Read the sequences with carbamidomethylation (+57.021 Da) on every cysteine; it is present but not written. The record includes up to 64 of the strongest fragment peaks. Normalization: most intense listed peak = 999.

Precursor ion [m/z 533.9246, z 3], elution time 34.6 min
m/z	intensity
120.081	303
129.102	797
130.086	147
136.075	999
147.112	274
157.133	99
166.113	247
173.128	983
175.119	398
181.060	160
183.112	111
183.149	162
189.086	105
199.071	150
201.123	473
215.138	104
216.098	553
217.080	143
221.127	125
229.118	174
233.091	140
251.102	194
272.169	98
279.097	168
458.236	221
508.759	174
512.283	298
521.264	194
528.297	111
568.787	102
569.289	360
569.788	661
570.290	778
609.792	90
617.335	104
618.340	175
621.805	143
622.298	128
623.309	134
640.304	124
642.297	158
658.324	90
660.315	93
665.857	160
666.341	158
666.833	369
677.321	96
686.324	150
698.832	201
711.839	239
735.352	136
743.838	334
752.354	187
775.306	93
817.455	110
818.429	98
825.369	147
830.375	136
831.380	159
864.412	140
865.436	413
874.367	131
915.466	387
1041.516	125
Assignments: {"y1": 147.112, "y7": 864.412, "y10++": 621.805, "y11++": 686.324, "y12++": 743.838, "b2": 229.118, "y1-H2O": 129.102, "y1-NH3": 130.086, "y11-H2O++": 677.321, "y12-CH4SO++": 711.839, "a2": 201.123, "immonium Y": 136.075}
Best match: IDESYKELQEM[Oxidation]AK, probability 0.99
Modifications: oxidation on M11
Formula: C68H110N16O26S
Calculated mass: 1598.7498 Da
Precursor mass error: +1.4 ppm
Backbone bonds with an ion: 5 of 12
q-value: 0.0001
Neutral mass: 1598.752 Da
Order not shown by the fragments: S4-K6, E7-A12

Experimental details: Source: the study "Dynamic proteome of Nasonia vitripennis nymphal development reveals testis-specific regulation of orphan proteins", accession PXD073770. The sample under study is from Nasonia vitripennis. For digestion, trypsin was used. Spectra were acquired on Q Exactive HF.